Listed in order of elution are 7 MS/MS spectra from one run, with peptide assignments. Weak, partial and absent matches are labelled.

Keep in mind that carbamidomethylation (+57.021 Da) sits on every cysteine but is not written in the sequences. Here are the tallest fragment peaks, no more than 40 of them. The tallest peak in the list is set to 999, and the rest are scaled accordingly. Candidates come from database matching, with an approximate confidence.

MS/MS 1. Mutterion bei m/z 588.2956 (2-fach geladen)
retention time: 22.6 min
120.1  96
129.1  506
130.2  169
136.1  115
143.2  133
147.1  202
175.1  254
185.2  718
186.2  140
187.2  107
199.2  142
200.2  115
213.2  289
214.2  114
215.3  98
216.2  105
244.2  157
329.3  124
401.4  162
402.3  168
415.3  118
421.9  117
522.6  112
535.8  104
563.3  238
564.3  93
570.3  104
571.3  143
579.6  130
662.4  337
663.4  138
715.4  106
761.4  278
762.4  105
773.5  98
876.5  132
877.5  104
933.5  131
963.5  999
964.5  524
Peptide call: LVSDVVNNCR, very high, 98%
Cleavages seen: 6 of 9
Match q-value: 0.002
Annotation:
| m/z | ion |
|---|---|
| 175.1 | y1 |
| 185.2 | a2 |
| 213.2 | b2 |
| 415.3 | b4 |
| 563.3 | y4 |
| 564.3 | y4+i |
| 579.6 | parent-H2O(2+) |
| 662.4 | y5 |
| 663.4 | y5+i |
| 761.4 | y6 |
| 762.4 | y6+i |
| 876.5 | y7 |
| 963.5 | y8 |
| 964.5 | y8+i |

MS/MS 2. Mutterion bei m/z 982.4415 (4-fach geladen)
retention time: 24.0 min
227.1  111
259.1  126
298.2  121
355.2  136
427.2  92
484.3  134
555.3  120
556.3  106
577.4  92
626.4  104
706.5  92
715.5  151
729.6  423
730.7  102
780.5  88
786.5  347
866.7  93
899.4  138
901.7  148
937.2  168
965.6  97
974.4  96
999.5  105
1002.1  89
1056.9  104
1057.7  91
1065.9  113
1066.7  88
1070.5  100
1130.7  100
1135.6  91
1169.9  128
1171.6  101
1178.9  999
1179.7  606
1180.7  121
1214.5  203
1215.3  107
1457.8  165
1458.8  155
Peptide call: EGEEEKPAEATEEAAPEQEAASGEPPKEEEGAKEESK, high, 90%
Cleavages seen: 11 of 36
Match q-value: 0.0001
Annotation:
| m/z | ion |
|---|---|
| 298.2 | b3-H2O |
| 427.2 | b4-H2O |
| 715.5 | b13(2+) |
| 729.6 | y13(2+) |
| 786.5 | b15(2+) or y22(3+) |
| 899.4 | b17(2+) |
| 901.7 | y17(2+) |
| 937.2 | y18(2+) |
| 999.5 | b9 |
| 1065.9 | y20(2+) |
| 1070.5 | b10 |
| 1135.6 | y10 |
| 1171.6 | b11 |
| 1178.9 | y22(2+) |
| 1214.5 | y23(2+) |
| 1457.8 | y13 |
| 1458.8 | y13+i |

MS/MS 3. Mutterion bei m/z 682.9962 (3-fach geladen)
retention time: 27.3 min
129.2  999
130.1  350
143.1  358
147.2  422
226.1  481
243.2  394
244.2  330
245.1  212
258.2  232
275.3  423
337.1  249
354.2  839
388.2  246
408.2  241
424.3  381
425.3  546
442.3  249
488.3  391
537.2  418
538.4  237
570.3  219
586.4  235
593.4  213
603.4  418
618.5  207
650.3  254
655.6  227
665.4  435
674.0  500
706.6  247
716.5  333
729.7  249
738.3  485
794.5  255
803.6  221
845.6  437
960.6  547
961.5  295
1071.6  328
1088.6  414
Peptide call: QNQALQEM[+15.9949]QDELDNVKK, very high, 99%
Cleavages seen: 11 of 16
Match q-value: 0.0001
Annotation:
| m/z | ion |
|---|---|
| 129.2 | y1-H2O |
| 147.2 | y1 |
| 226.1 | b2-NH3 |
| 243.2 | b2 |
| 258.2 | y2-NH3 |
| 275.3 | y2 |
| 354.2 | b3-NH3 |
| 442.3 | b4 |
| 488.3 | y4 |
| 586.4 | y5-NH3 |
| 603.4 | y5 |
| 618.5 | y10(2+) |
| 665.4 | b6-H2O |
| 716.5 | y6 |
| 794.5 | b7-H2O or y13-H2O(2+) |
| 803.6 | y13(2+) |
| 845.6 | y7 |
| 960.6 | y8 |
| 961.5 | y8+i |
| 1088.6 | y9 |

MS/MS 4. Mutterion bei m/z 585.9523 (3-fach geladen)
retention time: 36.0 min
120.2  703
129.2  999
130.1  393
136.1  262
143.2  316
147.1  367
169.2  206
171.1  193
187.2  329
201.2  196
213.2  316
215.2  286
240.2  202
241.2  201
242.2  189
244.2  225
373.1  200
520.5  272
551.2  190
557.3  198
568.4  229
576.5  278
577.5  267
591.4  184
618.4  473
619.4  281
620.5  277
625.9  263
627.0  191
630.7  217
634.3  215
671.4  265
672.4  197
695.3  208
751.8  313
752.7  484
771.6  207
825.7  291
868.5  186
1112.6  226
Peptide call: VDTSIKYQDDAPEFK, high, 90%
Cleavages seen: 5 of 14
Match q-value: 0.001
Annotation:
| m/z | ion |
|---|---|
| 120.2 | imm F |
| 129.2 | y1-H2O |
| 136.1 | imm Y |
| 147.1 | y1 |
| 187.2 | a2 |
| 215.2 | b2 |
| 520.5 | y4 |
| 591.4 | y5 |
| 771.6 | y13(2+) |
| 1112.6 | y9 |

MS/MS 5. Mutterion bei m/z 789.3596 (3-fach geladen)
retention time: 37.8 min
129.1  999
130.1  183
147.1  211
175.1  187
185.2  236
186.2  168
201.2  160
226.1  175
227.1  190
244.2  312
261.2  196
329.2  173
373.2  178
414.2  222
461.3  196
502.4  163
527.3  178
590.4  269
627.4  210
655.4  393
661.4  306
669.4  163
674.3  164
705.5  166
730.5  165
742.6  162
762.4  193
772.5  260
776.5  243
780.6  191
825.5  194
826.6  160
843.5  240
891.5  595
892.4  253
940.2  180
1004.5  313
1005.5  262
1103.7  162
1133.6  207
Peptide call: KLDGQISTM[+15.9949]QDELDDAENEAK, very high, 98%
Cleavages seen: 12 of 20
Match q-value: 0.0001
Annotation:
| m/z | ion |
|---|---|
| 129.1 | y1-H2O |
| 147.1 | y1 |
| 201.2 | y2-NH3 |
| 329.2 | a3 or y3-H2O |
| 414.2 | b4 |
| 461.3 | y4 |
| 590.4 | y5 |
| 627.4 | a6 |
| 655.4 | b6 |
| 661.4 | y6 |
| 742.6 | b7 |
| 762.4 | y13(2+) |
| 776.5 | y7 |
| 825.5 | b8-H2O |
| 843.5 | b8 |
| 891.5 | y8 |
| 892.4 | y8+i |
| 1004.5 | y9 |
| 1133.6 | y10 |

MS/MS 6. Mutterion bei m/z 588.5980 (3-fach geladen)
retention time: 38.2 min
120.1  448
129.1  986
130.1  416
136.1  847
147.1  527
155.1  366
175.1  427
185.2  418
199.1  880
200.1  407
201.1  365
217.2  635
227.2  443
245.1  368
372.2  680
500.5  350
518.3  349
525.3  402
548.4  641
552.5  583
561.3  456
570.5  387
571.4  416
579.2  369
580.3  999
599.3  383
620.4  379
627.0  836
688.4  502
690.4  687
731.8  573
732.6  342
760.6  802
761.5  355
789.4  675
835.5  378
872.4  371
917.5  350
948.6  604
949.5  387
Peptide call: KATTQNSSTTGNNHSTD, low, 55%; else DESGEGDQIQEPMSIK isolated at M+1, very low, 5%; else none of these, low, 40%
The fragments do not clearly separate these candidates.
Annotation, taking the likeliest candidate: nothing assigned

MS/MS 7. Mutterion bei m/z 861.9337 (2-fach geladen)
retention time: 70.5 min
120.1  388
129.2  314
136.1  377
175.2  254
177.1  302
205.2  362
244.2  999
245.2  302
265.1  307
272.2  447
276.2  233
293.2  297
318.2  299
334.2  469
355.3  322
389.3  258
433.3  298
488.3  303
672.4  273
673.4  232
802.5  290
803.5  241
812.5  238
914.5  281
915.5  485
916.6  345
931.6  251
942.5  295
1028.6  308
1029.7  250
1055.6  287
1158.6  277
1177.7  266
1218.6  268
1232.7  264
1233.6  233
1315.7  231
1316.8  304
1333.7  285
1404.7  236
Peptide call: ADM[+15.9949]VIEAVFEDINIK, low, 60%; else none of these, low, 40%
Annotation:
| m/z | ion |
|---|---|
| 120.1 | imm F |
| 129.2 | y1-H2O |
| 334.2 | b3 |
| 433.3 | b4 |
| 1177.7 | y10 |
| 1218.6 | b11-H2O |

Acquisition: The sample was prepared from Exaiptasia diaphana. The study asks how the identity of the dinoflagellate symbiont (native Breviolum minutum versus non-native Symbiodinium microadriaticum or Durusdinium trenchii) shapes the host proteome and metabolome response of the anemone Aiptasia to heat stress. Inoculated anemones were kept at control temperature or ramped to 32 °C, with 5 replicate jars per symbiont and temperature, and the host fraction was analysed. Sample details: material: host tissue fraction (symbionts removed). enzyme=trypsin. MS instrument: Orbitrap Fusion Lumos | fragmentation: HCD. Expect fragment mass errors of up to 0.5 m/z.